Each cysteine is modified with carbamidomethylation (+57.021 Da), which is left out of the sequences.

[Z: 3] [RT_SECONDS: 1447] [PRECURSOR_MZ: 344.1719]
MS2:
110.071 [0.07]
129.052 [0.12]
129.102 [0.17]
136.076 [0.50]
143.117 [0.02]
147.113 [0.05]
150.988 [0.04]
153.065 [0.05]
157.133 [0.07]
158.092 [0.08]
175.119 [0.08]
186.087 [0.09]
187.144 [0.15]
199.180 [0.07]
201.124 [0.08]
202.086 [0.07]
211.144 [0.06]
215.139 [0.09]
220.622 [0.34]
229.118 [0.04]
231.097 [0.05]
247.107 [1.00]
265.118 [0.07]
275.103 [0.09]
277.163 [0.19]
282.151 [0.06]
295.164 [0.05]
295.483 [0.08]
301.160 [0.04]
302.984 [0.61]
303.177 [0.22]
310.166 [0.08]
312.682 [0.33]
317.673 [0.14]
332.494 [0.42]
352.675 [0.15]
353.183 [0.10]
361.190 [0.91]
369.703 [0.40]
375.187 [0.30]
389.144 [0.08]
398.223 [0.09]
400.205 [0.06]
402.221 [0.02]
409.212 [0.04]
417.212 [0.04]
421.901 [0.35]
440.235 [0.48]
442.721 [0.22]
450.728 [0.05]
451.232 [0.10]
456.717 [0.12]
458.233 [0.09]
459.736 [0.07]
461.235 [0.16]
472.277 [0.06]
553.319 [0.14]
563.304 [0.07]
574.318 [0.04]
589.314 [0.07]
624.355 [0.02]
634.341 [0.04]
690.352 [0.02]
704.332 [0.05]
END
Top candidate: EYNALHQR, probability 99%
Modified residues: none
Chemical formula: C44H67N15O14
Precursor mass error: -5.2 ppm
Matched intensity: 44%
Bonds covered: 7 of 7
Precursor neutral mass: 1029.494 Da
Residues the ladder does not order: none
Peak labels:
  110.071 Imm-H
  136.076 Imm-Y
  158.092 y1-NH3
  175.119 y1
  186.087 int NA
  220.622 y3++
  265.118 a2
  275.103 b2-H2O
  277.163 y4++
  301.160 y7+++
  303.177 y2
  312.682 y5++
  361.190 y6-NH3++
  369.703 y6++
  389.144 b3-H2O
  440.235 y3
  442.721 y7-NH3++
  451.232 y7++
  553.319 y4
  624.355 y5

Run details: In terms of species, the sample is from Homo sapiens. Enzymatic digestion was performed using trypsin. Fragment ions were generated by HCD.